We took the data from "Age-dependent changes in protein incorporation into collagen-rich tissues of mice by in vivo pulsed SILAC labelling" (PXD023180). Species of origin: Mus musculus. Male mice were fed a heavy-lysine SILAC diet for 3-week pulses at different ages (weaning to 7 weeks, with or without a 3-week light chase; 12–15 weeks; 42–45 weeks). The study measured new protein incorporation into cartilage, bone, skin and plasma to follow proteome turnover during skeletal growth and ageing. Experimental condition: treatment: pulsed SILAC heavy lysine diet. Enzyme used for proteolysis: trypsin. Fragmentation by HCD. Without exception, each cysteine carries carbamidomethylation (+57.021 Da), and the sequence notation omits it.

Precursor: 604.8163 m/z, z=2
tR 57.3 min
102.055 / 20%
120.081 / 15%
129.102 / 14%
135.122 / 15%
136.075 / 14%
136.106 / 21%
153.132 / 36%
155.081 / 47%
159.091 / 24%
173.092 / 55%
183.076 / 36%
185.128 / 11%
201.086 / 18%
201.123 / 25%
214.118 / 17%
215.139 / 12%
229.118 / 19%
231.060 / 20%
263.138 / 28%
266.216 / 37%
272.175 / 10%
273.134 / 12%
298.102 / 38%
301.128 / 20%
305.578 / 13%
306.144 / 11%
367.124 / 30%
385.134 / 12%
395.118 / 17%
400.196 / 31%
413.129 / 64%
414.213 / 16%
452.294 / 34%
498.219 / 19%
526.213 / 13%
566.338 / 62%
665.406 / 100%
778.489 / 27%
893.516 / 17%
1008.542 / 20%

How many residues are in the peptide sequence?
Number of residues: 10.

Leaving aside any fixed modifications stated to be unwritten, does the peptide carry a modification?
Yes, the peptide has a heavy SILAC label on K10.

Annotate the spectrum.
153.132 (y1) | 266.216 (y2) | 452.294 (y3) | 566.338 (y4) | 665.406 (y5) | 778.489 (y6) | 893.516 (y7) | 1008.542 (y8) | 201.086 (b2) | 135.122 (y1-H2O) | 136.106 (y1-NH3) | 183.076 (b2-H2O) | 298.102 (b3-H2O) | 413.129 (b4-H2O) | 526.213 (b5-H2O) | 102.055 (a1) | 173.092 (a2) | 201.123 (DI-CO internal) | 214.118 (VN internal) | 229.118 (DI internal) | 231.060 (DD internal) | 273.134 (NW-CO internal) | 301.128 (NW internal) | 400.196 (VNW internal) | 414.213 (NWL internal) | 159.091 (W immonium)

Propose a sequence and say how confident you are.
EADDIVNWLK[+6.0201] (99%)

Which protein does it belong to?
Protein disulfide-isomerase (P4hb, P09103), residues 123 to 132.

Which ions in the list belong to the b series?
b2.

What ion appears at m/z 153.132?
The peak at m/z 153.132 belongs to y1, i.e. the last residue (K), charge 1+.

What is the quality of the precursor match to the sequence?
Compared with the calculated m/z (604.8163), the error amounts to 0.0 ppm.